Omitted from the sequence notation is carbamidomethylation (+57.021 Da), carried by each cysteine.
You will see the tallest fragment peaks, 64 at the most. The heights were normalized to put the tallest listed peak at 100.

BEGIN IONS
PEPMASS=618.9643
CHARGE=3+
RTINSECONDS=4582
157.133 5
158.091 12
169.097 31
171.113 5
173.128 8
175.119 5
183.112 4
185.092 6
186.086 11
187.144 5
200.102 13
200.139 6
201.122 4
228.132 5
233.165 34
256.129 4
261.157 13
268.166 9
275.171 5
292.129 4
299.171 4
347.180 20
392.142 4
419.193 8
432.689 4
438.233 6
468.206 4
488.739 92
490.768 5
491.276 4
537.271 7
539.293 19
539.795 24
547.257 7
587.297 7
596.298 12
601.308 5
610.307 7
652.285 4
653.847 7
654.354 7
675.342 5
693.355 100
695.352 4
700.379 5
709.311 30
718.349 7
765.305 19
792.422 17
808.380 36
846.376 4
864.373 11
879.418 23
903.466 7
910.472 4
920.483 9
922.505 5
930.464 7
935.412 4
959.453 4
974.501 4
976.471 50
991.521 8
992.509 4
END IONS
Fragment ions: 275.17 y2 | 438.23 y3 | 596.30 y5 | 693.36 y6 | 347.18 y6++ | 792.42 y7 | 920.48 y8 | 991.52 y9 | 186.09 b2 | 765.31 b7 | 864.37 b8 | 935.41 b9 | 675.34 y6-H2O | 903.47 y8-NH3 | 974.50 y9-NH3 | 158.09 a2 | 256.13 int(PSA) | 299.17 int(VAQ) | 392.14 int(FED) | 419.19 int(PSAY)
Rank 1: NASTFEDVAQVPSAYQK (99%)
Formula: C81H123N21O29
Error: -4.6 ppm
Intensity explained: 33%
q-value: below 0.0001
Protein's organism: Cricetulus griseus
Neutral mass: 1853.871 Da
Residues the ladder does not order: N1-A2, S3-D7, S13-A14, Q16-K17
Probable second peptide in the scan: FLPAVGDENFK [z=2] - 261.16 b2 | 709.31 y6 | 808.38 y7 | 879.42 y8 | 976.47 y9

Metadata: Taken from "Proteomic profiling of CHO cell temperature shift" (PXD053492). Sampled organism(s): Cricetulus griseus. Sample details: strain: CHO-K1 (monoclonal antibody producing); material: cells; medium: SFM-II; treatment: 37 °C (no shift). Proteins were subjected to digestion with trypsin. The spectra come from Orbitrap Eclipse, and fragmentation was by HCD.